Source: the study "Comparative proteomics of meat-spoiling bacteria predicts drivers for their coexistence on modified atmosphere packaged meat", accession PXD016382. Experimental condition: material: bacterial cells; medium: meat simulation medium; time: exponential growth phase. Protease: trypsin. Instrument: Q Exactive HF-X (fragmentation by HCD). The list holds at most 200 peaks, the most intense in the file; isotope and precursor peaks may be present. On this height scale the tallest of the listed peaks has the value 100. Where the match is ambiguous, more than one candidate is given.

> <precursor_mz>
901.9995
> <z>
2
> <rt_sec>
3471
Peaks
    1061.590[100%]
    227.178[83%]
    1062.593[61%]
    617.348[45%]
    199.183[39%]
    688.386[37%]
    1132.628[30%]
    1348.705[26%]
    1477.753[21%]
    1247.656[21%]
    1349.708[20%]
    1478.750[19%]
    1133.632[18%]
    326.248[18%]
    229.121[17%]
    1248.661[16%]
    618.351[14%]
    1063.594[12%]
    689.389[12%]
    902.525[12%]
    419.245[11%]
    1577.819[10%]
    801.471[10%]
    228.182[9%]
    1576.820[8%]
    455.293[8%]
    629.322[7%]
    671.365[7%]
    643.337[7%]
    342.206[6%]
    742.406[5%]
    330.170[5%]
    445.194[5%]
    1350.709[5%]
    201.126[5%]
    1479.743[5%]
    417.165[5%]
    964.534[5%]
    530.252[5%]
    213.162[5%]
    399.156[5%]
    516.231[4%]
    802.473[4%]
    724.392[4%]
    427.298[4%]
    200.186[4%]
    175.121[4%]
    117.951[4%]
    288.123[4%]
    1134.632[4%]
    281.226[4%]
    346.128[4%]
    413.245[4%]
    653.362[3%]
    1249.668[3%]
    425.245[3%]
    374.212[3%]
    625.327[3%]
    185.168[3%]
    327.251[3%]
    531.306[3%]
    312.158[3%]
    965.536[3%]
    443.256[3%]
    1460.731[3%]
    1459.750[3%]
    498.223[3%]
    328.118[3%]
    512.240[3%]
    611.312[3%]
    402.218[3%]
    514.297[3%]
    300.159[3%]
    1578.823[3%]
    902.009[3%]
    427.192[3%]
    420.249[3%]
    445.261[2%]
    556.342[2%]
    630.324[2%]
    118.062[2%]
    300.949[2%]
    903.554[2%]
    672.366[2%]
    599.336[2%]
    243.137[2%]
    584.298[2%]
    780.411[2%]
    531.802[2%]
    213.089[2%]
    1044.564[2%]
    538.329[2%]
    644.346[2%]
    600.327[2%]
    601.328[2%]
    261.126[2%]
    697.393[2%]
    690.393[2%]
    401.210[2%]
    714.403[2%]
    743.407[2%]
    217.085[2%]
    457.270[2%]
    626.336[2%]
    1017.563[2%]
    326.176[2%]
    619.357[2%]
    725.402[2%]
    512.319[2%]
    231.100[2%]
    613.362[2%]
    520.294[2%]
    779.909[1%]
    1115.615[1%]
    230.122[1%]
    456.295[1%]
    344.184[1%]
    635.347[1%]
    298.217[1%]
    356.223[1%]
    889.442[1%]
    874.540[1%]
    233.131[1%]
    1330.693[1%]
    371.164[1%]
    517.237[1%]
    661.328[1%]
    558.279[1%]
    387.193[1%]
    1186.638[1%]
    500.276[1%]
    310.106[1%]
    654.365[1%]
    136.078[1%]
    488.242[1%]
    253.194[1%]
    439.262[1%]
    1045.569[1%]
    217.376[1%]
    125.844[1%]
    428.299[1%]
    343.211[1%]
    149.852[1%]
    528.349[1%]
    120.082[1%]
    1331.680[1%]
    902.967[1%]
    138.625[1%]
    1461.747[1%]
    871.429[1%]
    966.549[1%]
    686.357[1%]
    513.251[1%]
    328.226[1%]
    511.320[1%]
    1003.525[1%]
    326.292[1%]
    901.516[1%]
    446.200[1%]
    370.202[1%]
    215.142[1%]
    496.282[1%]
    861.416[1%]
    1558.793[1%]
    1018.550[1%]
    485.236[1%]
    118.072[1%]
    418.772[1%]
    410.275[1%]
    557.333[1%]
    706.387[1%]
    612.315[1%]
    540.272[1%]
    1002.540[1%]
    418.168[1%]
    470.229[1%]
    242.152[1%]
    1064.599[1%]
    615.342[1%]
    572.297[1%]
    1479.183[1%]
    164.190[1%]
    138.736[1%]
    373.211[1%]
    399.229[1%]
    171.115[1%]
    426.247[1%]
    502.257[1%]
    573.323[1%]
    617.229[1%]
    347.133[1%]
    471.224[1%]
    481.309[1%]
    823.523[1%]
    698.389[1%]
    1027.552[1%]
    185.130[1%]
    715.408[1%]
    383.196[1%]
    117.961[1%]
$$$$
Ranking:
  LLVETDAPYLAPTPFR: secure
PTMs: none
Formula: C85H131N19O24
Monoisotopic mass: 1801.9614 Da
Explained intensity: 82%
Bonds covered: 13 of 15
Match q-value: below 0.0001
Residues whose order the peaks leave open: P14-F15
What each peak is: y(9) = 1061.590; b(2) = 227.178; y(9) isotope = 1062.593; y(5) = 617.348; a(2) = 199.183; y(6) = 688.386; y(10) = 1132.628; y(12) = 1348.705; y(13) = 1477.753; y(11) = 1247.656; y(12) isotope = 1349.708; y(13) isotope = 1478.750; y(10) isotope = 1133.632; b(3) = 326.248; internal-VE = 229.121; y(11) isotope = 1248.661; y(5) isotope = 618.351; y(9) 2nd isotope = 1063.594; y(6) isotope = 689.389; y(3) = 419.245; y(14) isotope = 1577.819; y(7) = 801.471; b(2) isotope = 228.182; y(14) = 1576.820; b(4) = 455.293; b(6) = 671.365; internal-LVE = 342.206; b(7) = 742.406; internal-VET = 330.170; y(12) 2nd isotope = 1350.709; internal-VE-CO = 201.126; y(13) 2nd isotope = 1479.743; internal-ETDA = 417.165; y(8) = 964.534; internal-LV = 213.162; y(7) isotope = 802.473; b(7)-H2O = 724.392; a(4) = 427.298; a(2) isotope = 200.186; y(1) = 175.121; internal-TDA = 288.123; y(10) 2nd isotope = 1134.632; internal-ETD = 346.128; b(6)-H2O = 653.362; y(11) 2nd isotope = 1249.668; internal-PYL = 374.212; internal-LV-CO = 185.168; b(3) isotope = 327.251; internal-VET-H2O = 312.158; y(8) isotope = 965.536; internal-LVET = 443.256; y(13)-NH3 = 1460.731; y(13)-H2O = 1459.750; internal-ETD-H2O = 328.118; y(3)-NH3 = 402.218; y(14) 2nd isotope = 1578.823; y(3) isotope = 420.249; b(5) = 556.342; b(6) isotope = 672.366; y(5)-H2O = 599.336; y(14)-H2O++ isotope = 780.411; internal-ET-H2O = 213.089; y(9)-NH3 = 1044.564; b(5)-H2O = 538.329; y(5)-NH3 = 600.327; internal-PY = 261.126; y(6) 2nd isotope = 690.393; b(7) isotope = 743.407; internal-TD = 217.085; y(5) 2nd isotope = 619.357; b(7)-H2O isotope = 725.402; internal-ET = 231.100; y(4) = 520.294; y(14)-H2O++ = 779.909; b(10) = 1115.615; internal-VE isotope = 230.122; b(4) isotope = 456.295; internal-PY-CO = 233.131; y(12)-H2O = 1330.693; b(6)-H2O isotope = 654.365; immonium Y = 136.078; y(9)-NH3 isotope = 1045.569; a(4) isotope = 428.299; internal-LVE isotope = 343.211; a(5) = 528.349; immonium F = 120.082; y(12)-NH3 = 1331.680; y(13)-NH3 isotope = 1461.747; internal-ETDA isotope = 418.168; y(9) 3rd isotope = 1064.599; internal-ETD isotope = 347.133; internal-LA = 185.130